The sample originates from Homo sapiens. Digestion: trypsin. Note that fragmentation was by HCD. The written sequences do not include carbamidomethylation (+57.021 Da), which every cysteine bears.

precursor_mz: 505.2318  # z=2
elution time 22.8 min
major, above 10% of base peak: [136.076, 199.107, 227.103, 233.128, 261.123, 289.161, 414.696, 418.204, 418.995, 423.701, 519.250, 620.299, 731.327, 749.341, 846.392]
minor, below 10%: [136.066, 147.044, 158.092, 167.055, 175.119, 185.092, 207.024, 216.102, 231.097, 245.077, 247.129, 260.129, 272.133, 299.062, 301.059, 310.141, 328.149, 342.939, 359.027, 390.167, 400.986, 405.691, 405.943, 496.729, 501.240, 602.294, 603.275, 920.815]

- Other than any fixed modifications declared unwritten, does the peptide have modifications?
  Negative.

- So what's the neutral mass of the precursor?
  The expression (m/z − 1.00728) × 2 evaluates to 1008.449 Da.

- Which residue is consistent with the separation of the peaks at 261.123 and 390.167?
  The match is glutamate (E): gap 129.044, residue mass 129.043.

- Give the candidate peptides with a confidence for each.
  #1 YPETTEGGR (very strong, 99%)

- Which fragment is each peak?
  136.076 Y immonium
158.092 y1-NH3+
175.119 y1+
199.107 internal PE-CO
227.103 internal PE
231.097 internal ET
233.128 a2+
260.129 y5++
261.123 b2+
272.133 y3-NH3+
289.161 y3+
310.141 internal PET-H2O
328.149 internal PET
390.167 b3+
414.696 y8-H2O++
418.204 y4+
423.701 y8++
501.240 y5-H2O+
519.250 y5+
602.294 y6-H2O+
603.275 y6-NH3+
620.299 y6+
731.327 y7-H2O+
749.341 y7+
846.392 y8+

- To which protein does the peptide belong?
  DNA-directed RNA polymerase II subunit RPB1 (POLR2A, P24928), residues 43 to 51.

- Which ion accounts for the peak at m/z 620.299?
  m/z 620.299 is y6+: the last 6 residues (TTEGGR), charge 1+.